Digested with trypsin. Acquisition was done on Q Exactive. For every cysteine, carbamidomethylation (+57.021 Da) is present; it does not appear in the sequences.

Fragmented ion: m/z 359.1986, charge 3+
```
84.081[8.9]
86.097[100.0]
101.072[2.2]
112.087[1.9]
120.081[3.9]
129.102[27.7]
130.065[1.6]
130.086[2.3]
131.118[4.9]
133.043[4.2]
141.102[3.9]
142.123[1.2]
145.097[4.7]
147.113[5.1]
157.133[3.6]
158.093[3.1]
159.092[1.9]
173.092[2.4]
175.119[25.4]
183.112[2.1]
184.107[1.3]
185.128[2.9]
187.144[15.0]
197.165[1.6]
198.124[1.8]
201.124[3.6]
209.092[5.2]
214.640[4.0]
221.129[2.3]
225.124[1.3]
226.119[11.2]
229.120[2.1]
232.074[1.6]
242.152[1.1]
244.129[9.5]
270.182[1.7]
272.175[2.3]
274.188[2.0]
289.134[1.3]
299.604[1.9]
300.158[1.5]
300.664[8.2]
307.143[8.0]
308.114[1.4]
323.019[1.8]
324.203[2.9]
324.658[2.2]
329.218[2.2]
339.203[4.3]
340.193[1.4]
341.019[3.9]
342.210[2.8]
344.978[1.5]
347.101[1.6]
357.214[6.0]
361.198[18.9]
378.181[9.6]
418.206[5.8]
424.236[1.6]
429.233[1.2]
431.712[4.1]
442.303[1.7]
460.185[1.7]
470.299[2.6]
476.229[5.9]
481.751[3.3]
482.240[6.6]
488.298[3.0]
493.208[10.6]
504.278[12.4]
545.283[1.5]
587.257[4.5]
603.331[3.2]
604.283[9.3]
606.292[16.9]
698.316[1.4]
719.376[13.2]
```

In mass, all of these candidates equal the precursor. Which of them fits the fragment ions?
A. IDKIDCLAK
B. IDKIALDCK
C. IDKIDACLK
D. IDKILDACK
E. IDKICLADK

Option: D; peptide: IDKILDACK. Matched b and y fragment ions: 8 for A, 9 for B, 8 for C, 11 for D and 8 for E.

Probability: 99%
Peak assignments:
- Imm-L/I, 86.10
- y1-H2O+, 129.10
- y5+, 606.29
- y6+, 719.38
- y4+, 493.21
- y3+, 378.18
- DK internal, 244.13
- Imm-K-NH3, 84.08
- y2+, 307.14
- b3+, 357.21
- y1+, 147.11
- b3-H2O+, 339.20
- Imm-C(cam), 133.04
- a2+, 201.12
- y8++, 481.75
- b4+, 470.30
- y1-NH3+, 130.09
- a3+, 329.22
- b2+, 229.12
- LDAC internal, 460.19
- a4+, 442.30
- y7++, 424.24
- AC internal, 232.07
- DAC internal, 347.10
- LDA internal, 300.16
- y2-H2O+, 289.13